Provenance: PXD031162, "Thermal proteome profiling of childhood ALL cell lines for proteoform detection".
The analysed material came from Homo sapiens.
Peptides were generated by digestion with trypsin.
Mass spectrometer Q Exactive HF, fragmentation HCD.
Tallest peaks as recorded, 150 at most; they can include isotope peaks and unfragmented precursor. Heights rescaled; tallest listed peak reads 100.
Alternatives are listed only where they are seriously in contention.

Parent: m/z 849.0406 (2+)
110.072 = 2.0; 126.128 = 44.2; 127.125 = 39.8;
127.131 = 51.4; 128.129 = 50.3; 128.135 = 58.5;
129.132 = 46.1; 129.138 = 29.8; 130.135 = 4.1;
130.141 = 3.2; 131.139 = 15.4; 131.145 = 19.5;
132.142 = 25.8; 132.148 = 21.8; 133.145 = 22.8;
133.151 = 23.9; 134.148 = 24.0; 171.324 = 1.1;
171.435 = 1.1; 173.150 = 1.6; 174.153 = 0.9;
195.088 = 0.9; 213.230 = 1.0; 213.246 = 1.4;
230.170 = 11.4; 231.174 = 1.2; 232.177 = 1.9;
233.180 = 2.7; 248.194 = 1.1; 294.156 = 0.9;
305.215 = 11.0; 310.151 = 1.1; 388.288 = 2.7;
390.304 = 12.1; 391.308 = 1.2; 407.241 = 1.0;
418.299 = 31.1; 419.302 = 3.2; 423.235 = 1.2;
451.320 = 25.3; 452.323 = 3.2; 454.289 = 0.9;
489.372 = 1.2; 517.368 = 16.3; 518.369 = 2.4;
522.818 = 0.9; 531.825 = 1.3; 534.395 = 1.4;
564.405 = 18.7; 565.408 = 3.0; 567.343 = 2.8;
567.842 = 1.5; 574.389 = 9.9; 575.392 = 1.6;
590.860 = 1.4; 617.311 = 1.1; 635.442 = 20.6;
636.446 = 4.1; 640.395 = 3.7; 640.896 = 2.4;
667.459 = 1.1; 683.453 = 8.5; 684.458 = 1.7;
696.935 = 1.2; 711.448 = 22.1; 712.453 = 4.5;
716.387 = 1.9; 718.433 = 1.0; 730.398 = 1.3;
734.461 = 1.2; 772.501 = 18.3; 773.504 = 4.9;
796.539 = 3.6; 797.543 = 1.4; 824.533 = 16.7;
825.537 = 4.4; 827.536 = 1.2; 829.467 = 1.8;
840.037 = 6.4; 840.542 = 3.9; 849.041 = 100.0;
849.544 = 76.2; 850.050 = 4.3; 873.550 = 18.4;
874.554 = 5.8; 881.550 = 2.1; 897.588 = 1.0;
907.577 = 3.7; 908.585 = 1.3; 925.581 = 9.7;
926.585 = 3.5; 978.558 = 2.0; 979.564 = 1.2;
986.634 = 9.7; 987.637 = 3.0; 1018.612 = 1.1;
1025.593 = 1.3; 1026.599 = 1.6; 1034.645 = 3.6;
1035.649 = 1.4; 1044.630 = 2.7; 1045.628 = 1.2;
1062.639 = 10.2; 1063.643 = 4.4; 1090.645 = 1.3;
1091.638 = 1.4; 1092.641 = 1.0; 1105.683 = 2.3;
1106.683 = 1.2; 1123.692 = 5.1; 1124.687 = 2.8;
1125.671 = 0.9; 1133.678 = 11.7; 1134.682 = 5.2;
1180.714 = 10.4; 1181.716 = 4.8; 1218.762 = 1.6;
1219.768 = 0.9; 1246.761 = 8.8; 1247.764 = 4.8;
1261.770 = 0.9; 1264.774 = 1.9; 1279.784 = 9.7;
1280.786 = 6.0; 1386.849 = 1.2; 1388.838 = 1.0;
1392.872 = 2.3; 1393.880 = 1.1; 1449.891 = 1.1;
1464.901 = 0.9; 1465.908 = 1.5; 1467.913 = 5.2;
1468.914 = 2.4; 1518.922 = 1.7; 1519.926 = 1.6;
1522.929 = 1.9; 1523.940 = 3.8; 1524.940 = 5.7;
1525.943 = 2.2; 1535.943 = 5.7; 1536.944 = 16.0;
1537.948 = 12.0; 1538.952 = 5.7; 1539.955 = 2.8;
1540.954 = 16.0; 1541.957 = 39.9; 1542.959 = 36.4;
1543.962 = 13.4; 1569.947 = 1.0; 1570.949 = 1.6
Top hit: (+304.21)-IVGHLTHALK(+304.21)
Certainty: very strong
Close rivals: none close
Chemical formula: C66[13C]14H135N17[15N]4O18 | Precursor error: +1.3 ppm | From protein: Acetyl-CoA acetyltransferase, mitochondrial (ACAT1, P24752) | Protein positions: 394-403 | Protein's organism: Homo sapiens | Observed mass: 1696.067 Da
Assignments: precursor^2 849.041, precursor^2 iso1 849.544, reporter ion 128.135, reporter ion 127.131, reporter ion 128.129, reporter ion 129.132, reporter ion 126.128, reporter ion 127.125, b1 418.299, reporter ion 129.138, reporter ion 132.142, y1 451.320, reporter ion 134.148, reporter ion 133.151, reporter ion 133.145, b4 711.448, reporter ion 132.148, y3 635.442, reporter ion 131.145, y2 564.405, y5 873.550, y4 772.501, b5 824.533, b2 517.368, reporter ion 131.139, a1 390.304, b8 1133.678, whole tag 305.215, y8 1180.714, b7 1062.639, b3 574.389, y9 1279.784, b6 925.581, y6 986.634, b9 1246.761, a4 683.453, precursor-18^2 840.037, y9 iso1 1280.786, y5 iso1 874.554, b8 iso1 1134.682, y7 1123.692, y4 iso1 773.504, b9 iso1 1247.764, y8 iso1 1181.716, b4 iso1 712.453, b5 iso1 825.537, b7 iso1 1063.643, precursor^2 iso2 850.050, reporter ion 130.135, y3 iso1 636.446, precursor-18^2 iso1 840.542, b6-18 907.577, y9^2 640.395, a5 796.539, a7 1034.645, b6 iso1 926.585, reporter ion 130.141, b1 iso1 419.302, y1 iso1 452.323, y2 iso1 565.408, y6 iso1 987.637, y7 iso1 1124.687, b8^2 567.343, b7-18 1044.630, b2 iso1 518.369, y9^2 iso1 640.896, y7-18 1105.683, immonium H 110.072, a4 iso1 684.458, a9 1218.762, b3 iso1 575.392, b8^2 iso1 567.842, a7 iso1 1035.649, y8^2 590.860, a5 iso1 797.543, b6-18 iso1 908.585, b7^2 531.825, int LTHA 423.235, b7-18 iso1 1045.628, y7-18 iso1 1106.683, a2 489.372, a1 iso1 391.308, int THA 310.151, a6 897.588, int VGHL 407.241, int VGH 294.156, y9-18 1261.770, int GH 195.088, b6-18^2 454.289, b7-18^2 522.818, a9 iso1 1219.768